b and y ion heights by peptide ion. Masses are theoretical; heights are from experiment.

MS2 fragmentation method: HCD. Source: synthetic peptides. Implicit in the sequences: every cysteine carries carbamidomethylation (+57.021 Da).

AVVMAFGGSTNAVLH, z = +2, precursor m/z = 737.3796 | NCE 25
156.08 = 18 (y1+)
171.11 = 28 (b2+)
269.16 = 10 (y2+)
270.18 = 61 (b3+)
368.23 = 8 (y3+)
401.22 = 25 (b4+)
439.27 = 4 (y4+)
472.26 = 46 (b5+)
501.75 = 9 (y10++)
537.27 = 6 (y11++)
553.31 = 5 (y5+)
602.79 = 16 (y12++)
619.33 = 19 (b6+)
652.33 = 21 (y13++)
654.36 = 10 (y6+)
676.35 = 8 (b7+)
733.37 = 5 (b8+)
741.39 = 13 (y7+)
798.41 = 35 (y8+)
820.40 = 2 (b9+)
855.43 = 100 (y9+)
1002.50 = 84 (y10+)
1073.54 = 52 (y11+)
1106.53 = 2 (b12+)
1204.58 = 30 (y12+)
1205.60 = 12 (b13+)
1303.65 = 7 (y13+)
1318.68 = 1 (b14+)

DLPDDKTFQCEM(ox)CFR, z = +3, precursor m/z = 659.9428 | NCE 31
175.12 = 12 (y1+)
229.12 = 31 (b2+)
322.19 = 7 (y2+)
459.67 = 5 (y6++)
482.22 = 13 (y3+)
629.25 = 16 (y4+)
711.80 = 9 (y10++)
758.30 = 15 (y5+)
769.32 = 36 (y11++)
826.83 = 49 (y12++)
875.36 = 100 (y13++)
918.33 = 28 (y6+)
1046.39 = 12 (y7+)
1193.45 = 13 (y8+)
1294.50 = 10 (y9+)

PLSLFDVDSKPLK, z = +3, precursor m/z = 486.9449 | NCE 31
147.11 = 25 (y1+)
211.14 = 51 (b2+)
260.20 = 9 (y2+)
286.69 = 29 (y5++)
298.18 = 29 (b3+)
344.21 = 13 (y6++)
357.25 = 76 (y3+)
393.74 = 27 (y7++)
411.26 = 31 (b4+)
451.25 = 11 (y8++)
485.34 = 11 (y4+)
524.79 = 40 (y9++)
558.33 = 13 (b5+)
572.38 = 44 (y5+)
581.33 = 17 (y10++)
624.85 = 51 (y11++)
673.36 = 71 (b6+)
681.39 = 17 (y12++)
687.40 = 100 (y6+)
772.42 = 3 (b7+)
786.47 = 28 (y7+)
887.45 = 6 (b8+)
901.50 = 42 (y8+)
1048.57 = 37 (y9+)
1102.58 = 2 (b10+)
1161.65 = 3 (y10+)

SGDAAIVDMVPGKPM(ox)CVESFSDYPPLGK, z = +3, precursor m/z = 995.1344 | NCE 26
147.11 = 3 (y1+)
204.13 = 5 (y2+)
256.17 = 4 (y5++)
260.09 = 10 (b3+)
331.12 = 9 (b4+)
402.16 = 51 (b5+)
414.27 = 9 (y4+)
511.32 = 42 (y5+)
515.25 = 36 (b6+)
614.31 = 12 (b7+)
674.39 = 15 (y6+)
729.34 = 11 (b8+)
860.38 = 17 (b9+)
871.89 = 7 (y15++)
876.45 = 8 (y8+)
959.45 = 14 (b10+)
964.45 = 6 (y17++)
1012.98 = 100 (y18++)
1062.51 = 16 (y19++)
1110.55 = 7 (y10+)
1128.03 = 12 (y20++)
1185.54 = 23 (y21++)
1235.08 = 43 (y22++)
1239.59 = 6 (y11+)
1291.62 = 13 (y23++)
1742.78 = 5 (y15+)

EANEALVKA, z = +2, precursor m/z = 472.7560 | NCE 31
201.09 = 17 (b2+)
218.15 = 100 (y2+)
315.13 = 22 (b3+)
317.22 = 35 (y3+)
430.30 = 29 (y4+)
501.34 = 32 (y5+)
630.38 = 15 (y6+)
744.43 = 22 (y7+)

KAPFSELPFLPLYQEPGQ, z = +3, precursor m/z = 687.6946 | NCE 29
147.08 = 100 (y1+)
204.10 = 16 (y2+)
301.15 = 99 (y3+)
387.21 = 4 (b7++)
430.19 = 7 (y4+)
435.74 = 13 (b8++)
509.27 = 6 (b9++)
565.82 = 7 (b10++)
614.34 = 12 (b11++)
660.34 = 9 (b6+)
773.42 = 36 (b7+)
931.45 = 42 (y8+)
958.00 = 9 (b17++)
1017.54 = 45 (b9+)
1130.62 = 43 (b10+)

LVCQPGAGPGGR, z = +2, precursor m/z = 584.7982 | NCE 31
175.12 = 3 (y1+)
213.16 = 12 (b2+)
334.68 = 7 (y8++)
373.19 = 16 (b3+)
386.21 = 4 (y4+)
398.71 = 1 (y9++)
443.24 = 8 (y5+)
478.72 = 13 (y10++)
501.25 = 4 (b4+)
514.27 = 4 (y6+)
528.26 = 3 (y11++)
571.29 = 6 (y7+)
668.35 = 100 (y8+)
726.36 = 1 (b7+)
796.41 = 13 (y9+)
956.44 = 21 (y10+)

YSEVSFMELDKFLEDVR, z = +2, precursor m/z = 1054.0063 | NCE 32
175.12 = 12 (y1+)
251.10 = 12 (b2+)
274.19 = 100 (y2+)
380.15 = 28 (b3+)
389.21 = 11 (y3+)
479.21 = 8 (b4+)
518.26 = 7 (y4+)
566.25 = 5 (b5+)
567.81 = 1 (y9++)
631.34 = 10 (y5+)
632.33 = 3 (y10++)
697.85 = 5 (y11++)
713.31 = 3 (b6+)
771.39 = 6 (y12++)
778.41 = 16 (y6+)
814.90 = 15 (y13++)
844.35 = 1 (b7+)
864.44 = 9 (y14++)
906.50 = 25 (y7+)
928.96 = 4 (y15++)
972.47 = 6 (y16++)
1021.53 = 20 (y8+)
1086.48 = 1 (b9+)
1134.62 = 18 (y9+)
1201.51 = 1 (b10+)
1263.66 = 20 (y10+)
1329.60 = 1 (b11+)
1394.70 = 22 (y11+)
1476.67 = 2 (b12+)
1541.77 = 12 (y12+)
1589.76 = 1 (b13+)
1628.80 = 22 (y13+)
1718.80 = 1 (b14+)
1727.87 = 2 (y14+)
1833.83 = 6 (b15+)
1856.91 = 1 (y15+)

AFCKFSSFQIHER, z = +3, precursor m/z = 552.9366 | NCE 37
175.12 = 70 (y1+)
219.11 = 22 (b2+)
221.11 = 28 (y3++)
277.66 = 5 (y4++)
304.16 = 34 (y2+)
379.14 = 11 (b3+)
415.22 = 4 (y6++)
441.22 = 100 (y3+)
458.74 = 9 (y7++)
502.25 = 9 (y8++)
554.30 = 75 (y4+)
575.79 = 9 (y9++)
639.83 = 10 (y10++)
654.31 = 7 (b5+)
682.36 = 55 (y5+)
719.85 = 7 (y11++)
741.34 = 3 (b6+)
828.37 = 7 (b7+)
829.43 = 25 (y6+)
916.46 = 24 (y7+)
1003.50 = 52 (y8+)
1150.56 = 45 (y9+)

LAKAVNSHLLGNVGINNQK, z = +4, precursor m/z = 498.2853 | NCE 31
147.11 = 4 (y1+)
185.13 = 7 (b2+)
252.13 = 1 (y4++)
275.17 = 6 (y2+)
308.67 = 4 (y5++)
313.22 = 3 (b3+)
337.19 = 2 (y6++)
384.26 = 7 (b4+)
386.72 = 2 (y7++)
389.21 = 12 (y3+)
406.90 = 2 (b12+++)
411.24 = 23 (b8++)
443.74 = 1 (y8++)
467.78 = 21 (b9++)
483.33 = 5 (b5+)
503.26 = 70 (y4+)
524.32 = 17 (b10++)
552.83 = 22 (b11++)
585.34 = 1 (y11++)
597.37 = 2 (b6+)
609.85 = 100 (b12++)
616.34 = 29 (y5+)
659.39 = 5 (b13++)
673.36 = 64 (y6+)
687.90 = 12 (b14++)
772.43 = 1 (y7+)
821.46 = 6 (b8+)
934.55 = 6 (b9+)
1104.65 = 1 (b11+)
1218.70 = 1 (b12+)

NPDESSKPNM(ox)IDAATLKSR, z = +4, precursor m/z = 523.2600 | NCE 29
175.12 = 6 (y1+)
195.63 = 4 (y3++)
212.10 = 30 (b2+)
252.17 = 12 (y4++)
262.15 = 20 (y2+)
302.69 = 25 (y5++)
325.53 = 1 (y9+++)
327.13 = 6 (b3+)
338.21 = 10 (y6++)
373.73 = 34 (y7++)
374.54 = 2 (y10+++)
390.25 = 39 (y3+)
412.55 = 1 (y11+++)
431.24 = 29 (y8++)
444.90 = 50 (y12+++)
456.17 = 7 (b4+)
487.60 = 25 (y13+++)
487.79 = 27 (y9++)
503.33 = 28 (y4+)
516.61 = 100 (y14+++)
543.20 = 2 (b5+)
545.62 = 74 (y15+++)
558.73 = 2 (b10++)
561.30 = 21 (y10++)
588.64 = 43 (y16+++)
604.38 = 27 (y5+)
618.32 = 6 (y11++)
626.98 = 51 (y17+++)
659.33 = 16 (y18+++)
666.85 = 45 (y12++)
672.79 = 4 (b12++)
675.41 = 10 (y6+)
708.31 = 2 (b13++)
730.90 = 2 (y13++)
743.83 = 1 (b14++)
746.45 = 9 (y7+)
758.33 = 1 (b7+)
774.41 = 4 (y14++)
817.93 = 9 (y15++)
861.48 = 11 (y8+)
882.45 = 1 (y16++)
939.96 = 1 (y17++)
974.56 = 3 (y9+)
1332.69 = 1 (y12+)